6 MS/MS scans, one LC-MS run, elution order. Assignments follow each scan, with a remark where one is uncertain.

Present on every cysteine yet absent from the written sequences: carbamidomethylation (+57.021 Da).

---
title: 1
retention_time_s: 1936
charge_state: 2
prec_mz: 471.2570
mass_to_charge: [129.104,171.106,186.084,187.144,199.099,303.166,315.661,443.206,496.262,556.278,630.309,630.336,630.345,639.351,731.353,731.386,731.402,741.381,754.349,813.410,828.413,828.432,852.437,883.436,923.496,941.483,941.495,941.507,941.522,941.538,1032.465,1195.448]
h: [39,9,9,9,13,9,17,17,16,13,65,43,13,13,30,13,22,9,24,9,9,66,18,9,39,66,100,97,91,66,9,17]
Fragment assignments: -
Best hit: unknown

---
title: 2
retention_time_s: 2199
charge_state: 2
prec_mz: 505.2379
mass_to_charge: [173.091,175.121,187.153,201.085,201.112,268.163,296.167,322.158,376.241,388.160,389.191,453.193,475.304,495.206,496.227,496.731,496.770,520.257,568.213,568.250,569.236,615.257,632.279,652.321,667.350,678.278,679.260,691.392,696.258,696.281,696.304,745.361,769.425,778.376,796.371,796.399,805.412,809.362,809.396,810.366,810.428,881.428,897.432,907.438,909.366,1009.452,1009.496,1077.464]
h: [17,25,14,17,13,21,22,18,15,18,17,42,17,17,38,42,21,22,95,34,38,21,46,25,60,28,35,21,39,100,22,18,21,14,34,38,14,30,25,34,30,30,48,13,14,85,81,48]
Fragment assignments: -
Best hit: unknown

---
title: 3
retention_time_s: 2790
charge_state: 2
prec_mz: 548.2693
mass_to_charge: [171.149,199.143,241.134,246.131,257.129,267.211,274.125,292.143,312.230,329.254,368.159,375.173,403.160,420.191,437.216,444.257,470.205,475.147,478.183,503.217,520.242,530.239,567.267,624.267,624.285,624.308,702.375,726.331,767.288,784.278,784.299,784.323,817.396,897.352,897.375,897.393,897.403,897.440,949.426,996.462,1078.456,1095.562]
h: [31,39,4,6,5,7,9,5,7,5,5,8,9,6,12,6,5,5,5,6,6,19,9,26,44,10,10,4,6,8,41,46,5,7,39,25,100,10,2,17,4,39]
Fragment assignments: -
Best hit: unassigned

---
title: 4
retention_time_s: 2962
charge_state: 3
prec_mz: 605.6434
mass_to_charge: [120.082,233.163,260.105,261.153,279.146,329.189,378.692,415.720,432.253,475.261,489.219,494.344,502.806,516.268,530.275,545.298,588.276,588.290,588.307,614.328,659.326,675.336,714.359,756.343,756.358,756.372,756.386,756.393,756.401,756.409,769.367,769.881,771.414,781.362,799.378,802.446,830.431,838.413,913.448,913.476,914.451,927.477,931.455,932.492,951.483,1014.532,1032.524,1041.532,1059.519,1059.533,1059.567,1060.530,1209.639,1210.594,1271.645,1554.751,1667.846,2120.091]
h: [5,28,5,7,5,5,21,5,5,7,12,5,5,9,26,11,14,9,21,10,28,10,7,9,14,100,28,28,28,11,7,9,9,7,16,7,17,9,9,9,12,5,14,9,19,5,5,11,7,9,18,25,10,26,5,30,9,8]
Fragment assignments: -
Best hit: no reliable match

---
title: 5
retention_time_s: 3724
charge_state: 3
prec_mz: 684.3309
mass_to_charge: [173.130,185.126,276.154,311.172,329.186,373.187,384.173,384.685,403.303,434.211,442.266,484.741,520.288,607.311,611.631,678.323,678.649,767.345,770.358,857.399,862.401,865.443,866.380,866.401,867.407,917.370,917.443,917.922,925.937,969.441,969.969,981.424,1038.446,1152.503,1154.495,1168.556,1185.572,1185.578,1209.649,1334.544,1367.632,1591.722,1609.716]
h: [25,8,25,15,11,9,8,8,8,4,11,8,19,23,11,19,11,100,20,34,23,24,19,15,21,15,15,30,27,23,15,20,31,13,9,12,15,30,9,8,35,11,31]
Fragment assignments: -
Best hit: none found

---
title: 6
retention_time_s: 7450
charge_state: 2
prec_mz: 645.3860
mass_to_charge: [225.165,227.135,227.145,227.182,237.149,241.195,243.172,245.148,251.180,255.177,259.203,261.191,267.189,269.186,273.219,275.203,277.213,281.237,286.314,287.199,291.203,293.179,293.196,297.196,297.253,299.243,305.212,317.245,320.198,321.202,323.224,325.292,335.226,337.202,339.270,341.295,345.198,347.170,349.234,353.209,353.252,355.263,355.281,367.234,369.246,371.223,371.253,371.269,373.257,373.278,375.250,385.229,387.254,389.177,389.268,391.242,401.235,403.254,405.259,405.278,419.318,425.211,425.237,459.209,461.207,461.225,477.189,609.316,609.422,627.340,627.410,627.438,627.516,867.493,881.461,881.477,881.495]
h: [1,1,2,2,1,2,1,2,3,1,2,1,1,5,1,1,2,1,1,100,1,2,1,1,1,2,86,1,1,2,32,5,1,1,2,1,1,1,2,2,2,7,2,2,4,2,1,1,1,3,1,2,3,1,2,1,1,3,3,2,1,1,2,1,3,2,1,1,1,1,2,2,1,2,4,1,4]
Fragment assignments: -
Best hit: no reliable match

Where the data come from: Sampled organism(s): Fasciola hepatica. Conditions of this sample: material: extracellular vesicles from excretory-secretory products; time: adult stage, 5 h culture; extract: gravity flow dialysis isolation. Digested with trypsin.